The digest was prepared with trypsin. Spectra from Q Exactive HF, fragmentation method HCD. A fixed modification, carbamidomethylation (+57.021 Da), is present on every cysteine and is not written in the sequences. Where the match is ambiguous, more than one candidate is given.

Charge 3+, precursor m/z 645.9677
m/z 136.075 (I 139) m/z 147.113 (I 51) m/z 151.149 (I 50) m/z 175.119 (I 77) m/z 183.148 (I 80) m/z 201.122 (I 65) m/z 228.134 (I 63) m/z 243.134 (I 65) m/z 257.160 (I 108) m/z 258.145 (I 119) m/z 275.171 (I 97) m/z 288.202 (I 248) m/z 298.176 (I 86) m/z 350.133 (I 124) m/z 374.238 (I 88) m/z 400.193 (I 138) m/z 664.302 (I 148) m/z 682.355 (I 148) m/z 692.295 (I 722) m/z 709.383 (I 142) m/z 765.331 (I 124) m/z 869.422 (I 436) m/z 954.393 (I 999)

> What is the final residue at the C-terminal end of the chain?
Lysine [K].

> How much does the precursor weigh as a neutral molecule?
Computed: 1934.881 Da. Method: (m/z − 1.00728) × 3.

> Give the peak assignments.
147.113 y1 +K, 275.171 y2 +Q, 374.238 y3 +V, 709.383 y6 +FTS, 869.422 y7 +C, 400.193 b4, 692.295 b6 +YE, 954.393 b8 +FD, 257.160 y2-H2O, 258.145 y2-NH3, 664.302 a6, 228.134 internal VQ, 350.133 internal GYE, 136.075 Y immonium

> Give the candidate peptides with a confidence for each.
RDAGYEFDICFTSVQK, very strong

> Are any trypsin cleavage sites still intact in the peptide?
After R1; 1 in total.

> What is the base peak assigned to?
Peak at m/z 954.393, assigned b8: the first 8 residues (RDAGYEFD), charge 1+.